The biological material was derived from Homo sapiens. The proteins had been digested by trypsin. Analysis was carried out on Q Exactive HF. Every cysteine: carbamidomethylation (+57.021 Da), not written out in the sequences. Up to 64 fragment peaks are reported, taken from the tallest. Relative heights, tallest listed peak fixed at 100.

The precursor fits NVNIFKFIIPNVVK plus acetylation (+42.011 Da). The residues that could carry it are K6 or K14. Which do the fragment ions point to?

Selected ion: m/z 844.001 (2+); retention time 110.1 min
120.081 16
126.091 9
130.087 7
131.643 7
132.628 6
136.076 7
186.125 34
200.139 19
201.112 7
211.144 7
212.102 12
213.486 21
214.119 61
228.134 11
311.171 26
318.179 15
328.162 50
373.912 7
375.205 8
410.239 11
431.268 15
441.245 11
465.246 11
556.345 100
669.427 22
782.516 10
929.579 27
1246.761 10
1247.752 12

Modification site K6, peptide NVNIFK(ac)FIIPNVVK. Looking at y5 at 556.345, y6 at 669.427 and y8 at 929.579, the match is with K6, not with K14.

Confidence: 99%
Marked peaks:
mz,ion
120.081,immonium F
126.091,immonium K(ac)-17
130.087,y1-17
186.125,a2
200.139,internal-NI-28
211.144,internal-IP
212.102,internal-PN
214.119,b2
228.134,internal-NI
311.171,internal-PNV
318.179,internal-FK(ac)
328.162,b3
375.205,internal-NIF
410.239,internal-PNVV
431.268,internal-IFK(ac)
441.245,b4
556.345,y5
669.427,y6
782.516,y7
929.579,y8
1246.761,y10